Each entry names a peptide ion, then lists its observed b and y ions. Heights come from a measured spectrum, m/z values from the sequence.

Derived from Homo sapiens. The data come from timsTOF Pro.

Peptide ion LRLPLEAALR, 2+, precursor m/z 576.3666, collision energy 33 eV
270.1924 -- 999 b2
769.4567 -- 880 y7
864.5302 -- 729 b8
430.2773 -- 587 y4
559.3198 -- 507 y5
722.4559 -- 500 b6
793.4930 -- 500 b7
288.2030 -- 420 y2
593.4133 -- 412 b5
882.5407 -- 380 y8
977.6143 -- 309 b9
672.4039 -- 182 y6

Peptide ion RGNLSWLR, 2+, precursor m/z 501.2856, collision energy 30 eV
827.4523 -- 999 b7
288.2030 -- 983 y2
528.2889 -- 827 b5
441.2568 -- 780 b4
328.1728 -- 578 b3
788.4413 -- 578 y6
474.2823 -- 484 y3
714.3682 -- 343 b6
561.3143 -- 172 y4
845.4628 -- 172 y7

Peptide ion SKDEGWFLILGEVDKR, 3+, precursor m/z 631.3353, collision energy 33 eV
703.3734 -- 999 y6
703.3046 -- 475 b6
963.4570 -- 438 b8
816.4574 -- 415 y7
408.7323 -- 382 y7^2
216.1343 -- 374 b2
352.1903 -- 367 y6^2
688.3903 -- 337 y11^2
303.2139 -- 322 y2
595.3506 -- 314 y10^2
418.2408 -- 251 y3
465.2744 -- 240 y8^2
538.7742 -- 225 b9^2
460.2038 -- 221 b4
850.3730 -- 221 b7
482.2322 -- 176 b8^2
716.9010 -- 176 y12^2
929.5414 -- 176 y8
425.6901 -- 172 b7^2
1042.6255 -- 161 y9
646.3519 -- 153 y5
517.2253 -- 150 b5
595.3162 -- 135 b10^2
781.4223 -- 127 y13^2
1189.6940 -- 105 y10
517.3093 -- 101 y4
838.9358 -- 90 y14^2
331.1612 -- 41 b3
1076.5411 -- 41 b9
521.8164 -- 37 y9^2

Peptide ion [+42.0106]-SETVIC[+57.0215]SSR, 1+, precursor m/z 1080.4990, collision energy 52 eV
572.2926 -- 999 b5
459.2086 -- 651 b4
721.3661 -- 560 y6
360.1401 -- 333 b3
349.1830 -- 318 y3
622.2977 -- 166 y5
732.3232 -- 166 b6

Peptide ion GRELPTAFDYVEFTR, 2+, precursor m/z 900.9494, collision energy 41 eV
456.2565 -- 999 b4
814.4094 -- 983 y6
423.2350 -- 682 y3
651.3461 -- 619 y5
1345.6423 -- 428 y11
552.2776 -- 412 y4
987.4894 -- 349 b9
929.4363 -- 333 y7
1147.5419 -- 333 y9
1378.6638 -- 190 b12
343.1725 -- 174 b3
725.3940 -- 159 b7